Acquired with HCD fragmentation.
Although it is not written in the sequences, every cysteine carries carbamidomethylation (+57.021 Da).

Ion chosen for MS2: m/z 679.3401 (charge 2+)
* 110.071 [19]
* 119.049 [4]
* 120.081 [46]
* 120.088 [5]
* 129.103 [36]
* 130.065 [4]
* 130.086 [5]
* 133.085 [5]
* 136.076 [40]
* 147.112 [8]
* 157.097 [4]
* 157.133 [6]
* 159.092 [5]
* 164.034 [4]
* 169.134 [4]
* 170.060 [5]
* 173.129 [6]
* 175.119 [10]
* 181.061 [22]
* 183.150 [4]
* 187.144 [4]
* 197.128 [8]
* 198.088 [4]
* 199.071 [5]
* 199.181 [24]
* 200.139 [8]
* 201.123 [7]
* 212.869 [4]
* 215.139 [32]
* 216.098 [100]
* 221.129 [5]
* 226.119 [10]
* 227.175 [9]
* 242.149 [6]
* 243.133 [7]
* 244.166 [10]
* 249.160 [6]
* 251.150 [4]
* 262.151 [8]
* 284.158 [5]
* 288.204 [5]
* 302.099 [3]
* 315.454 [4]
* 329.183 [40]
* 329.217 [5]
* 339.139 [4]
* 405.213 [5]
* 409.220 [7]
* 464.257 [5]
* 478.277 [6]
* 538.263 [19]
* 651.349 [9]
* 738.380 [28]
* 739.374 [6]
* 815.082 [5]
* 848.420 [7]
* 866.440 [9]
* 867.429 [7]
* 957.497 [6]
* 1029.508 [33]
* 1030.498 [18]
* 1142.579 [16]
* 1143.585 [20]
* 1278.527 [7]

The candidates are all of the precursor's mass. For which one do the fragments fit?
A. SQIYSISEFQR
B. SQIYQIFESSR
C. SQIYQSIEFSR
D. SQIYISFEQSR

SQIYQSIEFSR, candidate C. Match counts for b and y ions: 6 for A, 8 for B, 11 for C and 7 for D.

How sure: 0.99
What each peak is: 120.081 is imm. F, 136.076 is imm. Y, 173.129 is internal-SI-CO, 175.119 is y1, 198.088 is b2-H2O, 199.071 is b2-NH3, 201.123 is internal-SI, 215.139 is internal-IE-CO, 216.098 is b2, 242.149 is internal-QI, 243.133 is internal-IE, 262.151 is y2, 329.183 is b3, 405.213 is internal-QIY, 409.220 is y3, 538.263 is y4, 651.349 is y5, 738.380 is y6, 848.420 is y7-H2O, 866.440 is y7, 1029.508 is y8, 1142.579 is y9, 1143.585 is y9 M+1